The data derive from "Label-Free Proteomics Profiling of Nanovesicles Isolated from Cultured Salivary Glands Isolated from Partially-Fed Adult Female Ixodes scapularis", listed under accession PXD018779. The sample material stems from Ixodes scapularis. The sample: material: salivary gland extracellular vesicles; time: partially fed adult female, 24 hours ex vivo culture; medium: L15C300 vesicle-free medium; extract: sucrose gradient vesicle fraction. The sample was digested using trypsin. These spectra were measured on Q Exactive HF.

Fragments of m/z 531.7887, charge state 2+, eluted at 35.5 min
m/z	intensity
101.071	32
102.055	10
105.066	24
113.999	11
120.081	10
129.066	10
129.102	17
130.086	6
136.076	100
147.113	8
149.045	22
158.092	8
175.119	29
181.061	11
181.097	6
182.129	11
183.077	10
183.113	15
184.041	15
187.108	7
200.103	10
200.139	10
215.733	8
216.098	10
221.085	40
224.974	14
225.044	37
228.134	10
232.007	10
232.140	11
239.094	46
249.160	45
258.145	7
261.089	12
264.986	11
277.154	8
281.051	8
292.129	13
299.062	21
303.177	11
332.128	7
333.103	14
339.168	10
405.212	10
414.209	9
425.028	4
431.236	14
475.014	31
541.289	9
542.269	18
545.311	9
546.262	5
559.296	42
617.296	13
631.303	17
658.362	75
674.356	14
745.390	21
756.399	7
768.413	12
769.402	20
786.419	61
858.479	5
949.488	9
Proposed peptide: LYQVQQAGR (high)
PTMs: none
Intensity explained: 49%
Bond coverage: 8 of 8
Measured neutral mass: 1061.563 Da
Residues the ladder does not order: none
Identified fragments: y1 at 175.119, y2 at 232.140, y3 at 303.177, y4 at 431.236, y5 at 559.296, y6 at 658.362, y7 at 786.419, y8 at 949.488, b2 at 277.154, b3 at 405.212, y1-NH3 at 158.092, y4-NH3 at 414.209, y5-NH3 at 542.269, y7-NH3 at 769.402, a2 at 249.160, int(AG) at 129.066, int(QA) at 200.103, int(QV-CO) at 200.139, int(QV) at 228.134, int(YQ) at 292.129, immonium Q at 101.071, immonium Y at 136.076